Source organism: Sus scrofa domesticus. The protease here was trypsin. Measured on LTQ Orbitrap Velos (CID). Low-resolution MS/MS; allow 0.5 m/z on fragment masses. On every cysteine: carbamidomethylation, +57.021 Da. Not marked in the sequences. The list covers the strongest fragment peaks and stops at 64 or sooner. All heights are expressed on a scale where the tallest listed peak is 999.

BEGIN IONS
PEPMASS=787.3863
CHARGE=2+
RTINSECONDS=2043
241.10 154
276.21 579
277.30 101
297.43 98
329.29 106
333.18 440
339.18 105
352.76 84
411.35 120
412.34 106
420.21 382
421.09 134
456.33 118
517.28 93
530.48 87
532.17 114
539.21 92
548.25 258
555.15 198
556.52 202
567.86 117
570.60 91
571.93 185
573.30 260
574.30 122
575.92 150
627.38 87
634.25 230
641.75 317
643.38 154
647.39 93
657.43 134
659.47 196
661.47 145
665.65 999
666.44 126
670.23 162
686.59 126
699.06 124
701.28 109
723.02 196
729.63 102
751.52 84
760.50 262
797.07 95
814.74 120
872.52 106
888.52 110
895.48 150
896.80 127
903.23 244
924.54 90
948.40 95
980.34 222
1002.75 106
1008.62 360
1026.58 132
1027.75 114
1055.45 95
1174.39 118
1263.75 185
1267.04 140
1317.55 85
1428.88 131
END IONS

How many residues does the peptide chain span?
Residue count: 14.

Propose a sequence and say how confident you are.
EDGRDIKVIQSGPC, 0.99

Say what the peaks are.
276.21 y2
333.18 y3
420.21 y4
548.25 y5
661.47 y6
760.50 y7
888.52 y8
665.65 y12(2+)
723.02 y13(2+)
573.30 b5
1026.58 b9
643.38 y6-H2O
895.48 b8-H2O
1008.62 b9-H2O
421.09 y4+i
574.30 b5+i

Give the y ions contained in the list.
y2, y3, y4, y5, y6, y7, y8, y12 and y13.